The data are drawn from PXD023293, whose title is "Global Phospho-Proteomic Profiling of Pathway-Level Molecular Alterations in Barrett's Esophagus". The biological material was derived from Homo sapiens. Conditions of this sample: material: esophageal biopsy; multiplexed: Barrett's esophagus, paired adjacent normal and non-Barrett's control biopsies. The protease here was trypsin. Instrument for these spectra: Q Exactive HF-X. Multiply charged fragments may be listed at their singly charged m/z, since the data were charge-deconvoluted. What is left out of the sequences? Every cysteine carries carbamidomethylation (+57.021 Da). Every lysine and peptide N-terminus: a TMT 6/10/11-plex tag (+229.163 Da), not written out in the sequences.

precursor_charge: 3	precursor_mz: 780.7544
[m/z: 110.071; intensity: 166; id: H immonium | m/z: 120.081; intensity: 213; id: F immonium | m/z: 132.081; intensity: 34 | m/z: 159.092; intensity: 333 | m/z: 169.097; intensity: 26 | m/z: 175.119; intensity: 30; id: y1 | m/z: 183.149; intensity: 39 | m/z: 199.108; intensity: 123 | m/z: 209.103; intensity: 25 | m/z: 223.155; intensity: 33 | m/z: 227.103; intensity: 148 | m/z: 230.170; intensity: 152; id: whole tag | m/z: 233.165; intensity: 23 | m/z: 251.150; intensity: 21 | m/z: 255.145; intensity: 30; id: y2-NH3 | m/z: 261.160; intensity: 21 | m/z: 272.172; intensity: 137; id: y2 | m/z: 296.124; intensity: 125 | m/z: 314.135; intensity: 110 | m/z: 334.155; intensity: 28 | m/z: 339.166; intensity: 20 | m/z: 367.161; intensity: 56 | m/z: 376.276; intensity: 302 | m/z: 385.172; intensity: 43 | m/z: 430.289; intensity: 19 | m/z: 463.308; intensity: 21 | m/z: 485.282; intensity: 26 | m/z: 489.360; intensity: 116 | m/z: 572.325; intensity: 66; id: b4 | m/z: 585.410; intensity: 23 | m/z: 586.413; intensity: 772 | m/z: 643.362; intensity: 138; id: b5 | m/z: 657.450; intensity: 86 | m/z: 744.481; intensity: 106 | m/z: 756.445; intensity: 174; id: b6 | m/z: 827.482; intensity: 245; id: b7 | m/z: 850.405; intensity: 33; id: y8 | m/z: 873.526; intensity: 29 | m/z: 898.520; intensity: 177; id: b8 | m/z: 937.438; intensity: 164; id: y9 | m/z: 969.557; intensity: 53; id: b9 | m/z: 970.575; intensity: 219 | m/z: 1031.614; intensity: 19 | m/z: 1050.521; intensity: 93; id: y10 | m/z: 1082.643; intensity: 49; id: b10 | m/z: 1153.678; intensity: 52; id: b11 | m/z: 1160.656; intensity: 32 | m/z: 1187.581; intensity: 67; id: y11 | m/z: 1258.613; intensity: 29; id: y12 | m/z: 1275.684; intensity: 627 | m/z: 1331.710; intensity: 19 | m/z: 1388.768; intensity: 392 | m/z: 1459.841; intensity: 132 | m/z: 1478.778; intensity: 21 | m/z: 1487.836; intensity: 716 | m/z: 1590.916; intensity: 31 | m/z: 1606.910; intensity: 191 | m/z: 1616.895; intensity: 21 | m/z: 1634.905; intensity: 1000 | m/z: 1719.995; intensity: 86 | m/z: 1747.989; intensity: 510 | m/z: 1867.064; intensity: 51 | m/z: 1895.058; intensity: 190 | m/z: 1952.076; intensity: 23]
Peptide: GAVDALAAALAHISGASSFEPR, probability 99%
PTMs: only the fixed ones | Chemical formula: C100[13C]4H167N28[15N]O32 | Monoisotopic mass: 2339.2436 Da | Share of listed intensity explained: 23% | Bond coverage: 13 of 21 | From protein: ATP-dependent RNA helicase DDX50 (DDX50, Q9BQ39) | Residues: 557-578 | Protein's organism: Homo sapiens | Measured neutral mass: 2339.241 Da | Residues whose order the peaks leave open: G1-D4, G15-E20